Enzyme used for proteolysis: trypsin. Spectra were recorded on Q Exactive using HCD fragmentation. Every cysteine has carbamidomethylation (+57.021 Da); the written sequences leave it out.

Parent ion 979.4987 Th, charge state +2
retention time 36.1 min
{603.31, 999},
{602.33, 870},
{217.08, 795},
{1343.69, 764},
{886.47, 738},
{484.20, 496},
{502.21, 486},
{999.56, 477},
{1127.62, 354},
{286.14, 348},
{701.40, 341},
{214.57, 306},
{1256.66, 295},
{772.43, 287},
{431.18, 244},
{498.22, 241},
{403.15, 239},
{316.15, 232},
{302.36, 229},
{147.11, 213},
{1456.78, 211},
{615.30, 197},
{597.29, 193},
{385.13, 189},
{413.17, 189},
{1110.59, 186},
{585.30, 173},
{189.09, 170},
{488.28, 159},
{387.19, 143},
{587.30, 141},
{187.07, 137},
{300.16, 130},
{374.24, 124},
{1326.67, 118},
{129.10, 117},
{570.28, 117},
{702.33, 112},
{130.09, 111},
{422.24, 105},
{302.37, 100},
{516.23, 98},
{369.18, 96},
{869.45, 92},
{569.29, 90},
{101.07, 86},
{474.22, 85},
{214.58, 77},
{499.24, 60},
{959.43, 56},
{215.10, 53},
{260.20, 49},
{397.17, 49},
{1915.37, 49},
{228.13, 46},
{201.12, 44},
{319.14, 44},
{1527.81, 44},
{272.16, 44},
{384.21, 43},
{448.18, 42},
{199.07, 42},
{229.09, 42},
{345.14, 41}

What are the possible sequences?
1) SEVN[+0.9840]ALSEQINAVNNNIK (0.99)

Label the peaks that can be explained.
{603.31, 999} [unknown],
{602.33, 870} [y5],
{217.08, 795} [b2],
{1343.69, 764} [y12],
{886.47, 738} [y8],
{484.20, 496} [b5-H2O],
{502.21, 486} [b5],
{999.56, 477} [y9],
{1127.62, 354} [y10],
{286.14, 348} [int(VN[+0.9840]A)],
{701.40, 341} [y6],
{214.57, 306} [unknown],
{1256.66, 295} [y11],
{772.43, 287} [y7],
{431.18, 244} [b4],
{498.22, 241} [unknown],
{403.15, 239} [unknown],
{316.15, 232} [b3],
{302.36, 229} [unknown],
{147.11, 213} [y1],
{1456.78, 211} [y13],
{615.30, 197} [b6],
{597.29, 193} [b6-H2O],
{385.13, 189} [unknown],
{413.17, 189} [b4-H2O],
{1110.59, 186} [y10-NH3],
{585.30, 173} [y5-NH3],
{189.09, 170} [a2],
{488.28, 159} [y4],
{387.19, 143} [int(N[+0.9840]ALS)],
{587.30, 141} [a6],
{187.07, 137} [int(N[+0.9840]A)],
{300.16, 130} [int(N[+0.9840]AL)],
{374.24, 124} [y3],
{1326.67, 118} [y12-NH3],
{129.10, 117} [y1-H2O],
{570.28, 117} [unknown],
{702.33, 112} [b7],
{130.09, 111} [y1-NH3],
{422.24, 105} [unknown],
{302.37, 100} [unknown],
{516.23, 98} [unknown],
{369.18, 96} [unknown],
{869.45, 92} [y8-NH3],
{569.29, 90} [unknown],
{101.07, 86} [Q immonium],
{474.22, 85} [a5],
{214.58, 77} [unknown],
{499.24, 60} [unknown],
{959.43, 56} [b9],
{215.10, 53} [int(VN[+0.9840])],
{260.20, 49} [y2],
{397.17, 49} [unknown],
{1915.37, 49} [unknown],
{228.13, 46} [int(IN)],
{201.12, 44} [int(LS)],
{319.14, 44} [unknown],
{1527.81, 44} [y14],
{272.16, 44} [int(ALS)],
{384.21, 43} [unknown],
{448.18, 42} [unknown],
{199.07, 42} [b2-H2O],
{229.09, 42} [int(NN)],
{345.14, 41} [int(SEQ)]